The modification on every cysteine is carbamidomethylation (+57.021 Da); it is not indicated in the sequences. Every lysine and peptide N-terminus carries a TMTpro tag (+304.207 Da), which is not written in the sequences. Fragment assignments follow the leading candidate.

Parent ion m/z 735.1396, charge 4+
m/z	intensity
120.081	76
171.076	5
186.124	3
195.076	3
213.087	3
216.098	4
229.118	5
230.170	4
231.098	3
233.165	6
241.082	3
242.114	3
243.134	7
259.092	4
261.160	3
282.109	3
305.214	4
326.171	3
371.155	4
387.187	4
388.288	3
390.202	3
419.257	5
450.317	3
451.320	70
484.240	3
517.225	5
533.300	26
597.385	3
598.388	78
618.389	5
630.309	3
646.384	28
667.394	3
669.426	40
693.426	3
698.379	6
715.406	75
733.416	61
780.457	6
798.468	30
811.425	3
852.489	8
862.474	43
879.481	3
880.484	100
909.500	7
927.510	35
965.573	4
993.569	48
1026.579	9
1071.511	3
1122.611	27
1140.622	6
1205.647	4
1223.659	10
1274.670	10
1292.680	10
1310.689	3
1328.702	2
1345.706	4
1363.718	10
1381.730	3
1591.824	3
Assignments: 451.32 [y1]; 598.39 [y2]; 669.43 [y3]; 798.47 [y4]; 927.51 [y5]; 1026.58 [y6]; 1140.62 [y7]; 1328.70 [y9]; 419.26 [b1]; 533.30 [b2]; 646.38 [b3]; 733.42 [b4]; 880.48 [b5]; 993.57 [b6]; 1122.61 [b7]; 1223.66 [b8]; 1310.69 [b9]; 1381.73 [b10]; 780.46 [y4-H2O]; 909.50 [y5-H2O]; 715.41 [b4-H2O]; 862.47 [b5-H2O]; 1205.65 [b8-H2O]; 1292.68 [b9-H2O]; 1363.72 [b10-H2O]; 1591.82 [b12-H2O]; 618.39 [a3]; 852.49 [a5]; 965.57 [a6]; 213.09 [internal ET-H2O]; 216.10 [internal TN]; 229.12 [internal LD]; 231.10 [internal ET]; 233.17 [internal FI-CO]; 241.08 [internal EE-H2O]; 243.13 [internal IE]; 259.09 [internal EE]; 261.16 [internal FI]; 387.19 [internal SALD]; 390.20 [internal FIE]; 120.08 [F immonium]; 305.21 [intact tag]
Proposed peptides:
1) NNLSFIETSALDSTNVEEAFK: 99%
Modified residues: only the fixed ones
Formula: C117[13C]14H207N27[15N]4O44
Precursor mass error: +1.0 ppm
Matched intensity: 92%
Bonds covered: 18 of 20
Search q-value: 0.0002
Source protein: Ras-related protein Rab-11B (Rab11b, O35509)
Observed mass: 2936.529 Da

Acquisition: The origin of the sample is Rattus norvegicus. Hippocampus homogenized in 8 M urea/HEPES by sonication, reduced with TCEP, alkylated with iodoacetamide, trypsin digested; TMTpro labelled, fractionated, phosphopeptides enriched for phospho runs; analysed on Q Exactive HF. The sample: material: hippocampus; time: young adult (8 weeks old at start); tmt mix: ethanol gavage and water gavage rats; fraction: 22. For digestion, trypsin was used. The instrument was Q Exactive HF.